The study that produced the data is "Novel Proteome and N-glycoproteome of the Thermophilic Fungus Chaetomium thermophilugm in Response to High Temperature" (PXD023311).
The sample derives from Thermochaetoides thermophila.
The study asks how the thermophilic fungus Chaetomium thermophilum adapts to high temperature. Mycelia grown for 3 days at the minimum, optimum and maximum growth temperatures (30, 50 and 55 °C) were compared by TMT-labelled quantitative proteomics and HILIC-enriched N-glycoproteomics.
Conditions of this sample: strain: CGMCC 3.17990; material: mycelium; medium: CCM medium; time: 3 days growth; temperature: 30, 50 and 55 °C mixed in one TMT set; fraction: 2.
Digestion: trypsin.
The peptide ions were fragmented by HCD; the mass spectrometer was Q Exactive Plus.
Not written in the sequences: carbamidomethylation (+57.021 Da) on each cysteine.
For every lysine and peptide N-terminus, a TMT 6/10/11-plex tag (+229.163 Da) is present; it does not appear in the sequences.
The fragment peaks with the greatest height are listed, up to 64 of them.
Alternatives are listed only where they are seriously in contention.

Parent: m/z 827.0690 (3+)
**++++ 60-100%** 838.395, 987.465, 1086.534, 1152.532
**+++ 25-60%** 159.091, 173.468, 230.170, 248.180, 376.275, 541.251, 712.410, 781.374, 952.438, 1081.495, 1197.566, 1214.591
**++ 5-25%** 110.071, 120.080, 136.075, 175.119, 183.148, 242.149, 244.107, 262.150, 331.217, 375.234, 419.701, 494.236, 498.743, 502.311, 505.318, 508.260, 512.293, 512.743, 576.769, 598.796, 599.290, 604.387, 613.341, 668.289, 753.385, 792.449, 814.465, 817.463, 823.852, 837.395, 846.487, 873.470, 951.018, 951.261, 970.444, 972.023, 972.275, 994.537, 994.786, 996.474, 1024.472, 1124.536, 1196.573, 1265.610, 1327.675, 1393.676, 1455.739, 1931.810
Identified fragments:
ion	m/z
y1	175.119
y2	262.150
y3	375.234
y4	512.293
y5	613.341
y6	712.410
y8	987.465
y8^2	494.236
y9	1086.534
y10	1214.591
y11	1327.675
y13	1455.739
b2	508.260
b3	668.289
b4	781.374
b5	838.395
b6	1024.472
b7	1081.495
b8	1152.532
b9	1265.610
b10	1393.676
y8-NH3	970.444
y10-H2O	1196.573
y10-NH3	1197.566
y10-H2O^2	598.796
y10-NH3^2	599.290
a6	996.474
a8	1124.536
int IQ	242.149
int GW	244.107
Imm-H	110.071
Imm-Y	136.075
Imm-W	159.091
whole tag	230.170
Assignment: YDCLGWGAIQVCDVTHISR
Match confidence: 0.99
Other candidates: nothing close
Intensity explained: 71%
Protein match: C3H1-type domain-containing protein (CTHT_0018490, G0S2U2)
Residues: 121-139
Measured neutral mass: 2478.185 Da